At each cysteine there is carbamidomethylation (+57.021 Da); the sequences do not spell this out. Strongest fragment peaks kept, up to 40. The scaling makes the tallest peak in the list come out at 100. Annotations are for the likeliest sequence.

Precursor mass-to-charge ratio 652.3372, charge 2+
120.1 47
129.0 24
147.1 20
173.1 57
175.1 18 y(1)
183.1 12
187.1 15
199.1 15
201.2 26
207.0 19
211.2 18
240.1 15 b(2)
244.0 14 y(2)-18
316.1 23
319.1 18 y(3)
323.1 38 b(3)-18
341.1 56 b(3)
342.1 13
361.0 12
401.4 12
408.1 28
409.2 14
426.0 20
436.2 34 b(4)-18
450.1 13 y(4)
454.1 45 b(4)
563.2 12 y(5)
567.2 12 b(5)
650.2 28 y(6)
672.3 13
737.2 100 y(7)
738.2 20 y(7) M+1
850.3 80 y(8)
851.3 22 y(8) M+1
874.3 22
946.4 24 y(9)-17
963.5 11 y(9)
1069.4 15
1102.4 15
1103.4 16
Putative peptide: (-17.03)-QQTLLSSLMGSR
Confidence: near certain
Also possible: n/a
Modifications: cyclisation to pyroglutamate on the N-terminus; Precursor error: -0.3 ppm; Share of listed intensity explained: 55%; Organism: Drosophila melanogaster; Neutral mass: 1302.660 Da; Order not shown by the fragments: Q1-Q2, G10-S11

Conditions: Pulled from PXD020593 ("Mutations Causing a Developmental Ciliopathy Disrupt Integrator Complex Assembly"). Species listed for the study: Drosophila melanogaster and Homo sapiens. Digestion enzyme: trypsin. Acquisition was done on Orbitrap Fusion. MS2 resolution: low (0.5 m/z tolerance).